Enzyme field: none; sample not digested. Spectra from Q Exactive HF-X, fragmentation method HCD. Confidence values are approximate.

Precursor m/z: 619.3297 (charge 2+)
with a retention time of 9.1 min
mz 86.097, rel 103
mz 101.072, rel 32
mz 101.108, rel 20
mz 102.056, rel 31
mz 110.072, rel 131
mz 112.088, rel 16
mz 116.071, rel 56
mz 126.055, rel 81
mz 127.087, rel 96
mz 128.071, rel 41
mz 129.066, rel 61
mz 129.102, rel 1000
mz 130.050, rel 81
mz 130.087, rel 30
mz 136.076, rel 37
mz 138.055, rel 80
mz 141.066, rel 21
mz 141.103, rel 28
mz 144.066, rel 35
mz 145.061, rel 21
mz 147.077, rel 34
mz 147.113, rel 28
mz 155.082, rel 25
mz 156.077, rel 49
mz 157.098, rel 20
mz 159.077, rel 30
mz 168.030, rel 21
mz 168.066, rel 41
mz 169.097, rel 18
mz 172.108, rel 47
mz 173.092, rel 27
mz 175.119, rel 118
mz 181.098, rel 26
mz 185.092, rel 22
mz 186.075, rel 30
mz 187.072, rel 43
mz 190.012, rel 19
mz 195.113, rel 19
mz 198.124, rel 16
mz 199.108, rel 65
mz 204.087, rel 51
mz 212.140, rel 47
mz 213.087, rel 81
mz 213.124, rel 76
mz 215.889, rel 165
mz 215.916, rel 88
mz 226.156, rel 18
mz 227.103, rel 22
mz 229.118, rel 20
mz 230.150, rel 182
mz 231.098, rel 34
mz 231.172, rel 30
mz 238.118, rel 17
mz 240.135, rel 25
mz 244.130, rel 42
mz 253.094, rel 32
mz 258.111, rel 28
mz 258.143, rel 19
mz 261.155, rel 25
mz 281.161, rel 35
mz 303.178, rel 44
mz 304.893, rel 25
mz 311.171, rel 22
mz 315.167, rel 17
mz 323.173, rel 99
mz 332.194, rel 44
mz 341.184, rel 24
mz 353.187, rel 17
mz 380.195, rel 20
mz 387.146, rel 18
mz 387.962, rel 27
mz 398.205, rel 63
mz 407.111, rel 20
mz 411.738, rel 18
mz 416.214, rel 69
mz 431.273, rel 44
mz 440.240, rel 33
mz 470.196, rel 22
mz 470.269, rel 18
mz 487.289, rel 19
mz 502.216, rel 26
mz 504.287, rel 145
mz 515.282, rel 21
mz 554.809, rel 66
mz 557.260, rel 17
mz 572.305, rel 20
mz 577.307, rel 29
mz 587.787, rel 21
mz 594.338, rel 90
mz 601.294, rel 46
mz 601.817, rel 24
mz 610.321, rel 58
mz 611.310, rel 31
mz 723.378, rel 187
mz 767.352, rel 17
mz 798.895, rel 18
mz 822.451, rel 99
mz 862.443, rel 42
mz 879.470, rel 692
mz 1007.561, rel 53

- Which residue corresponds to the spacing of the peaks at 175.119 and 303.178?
  gap=128.059; residue=glutamine (Q); residue mass=128.059

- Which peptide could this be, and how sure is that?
  * [Acetyl]-STKGVEYKQR - 99%

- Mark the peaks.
  imm Q (101.072), imm K (101.108), a(1)+ (102.056), imm R-NH3 (112.088), b(1)+ (130.050), imm Y (136.076), y(1)+ (175.119), b(2)-H2O+ (213.087), b(2)+ (231.098), b(5)++ (258.143), y(2)+ (303.178), b(3)-H2O+ (341.184), y(5)-H2O++ (353.187), b(4)-H2O+ (398.205), b(4)+ (416.214), y(3)+ (431.273), y(7)++ (440.240), a(5)+ (487.289), y(8)++ (504.287), b(5)+ (515.282), y(9)++ (554.809), y(4)-NH3+ (577.307), y(4)+ (594.338), parent-H2O++ (610.321), y(5)+ (723.378), y(6)+ (822.451), y(7)-NH3+ (862.443), y(7)+ (879.470), y(8)+ (1007.561)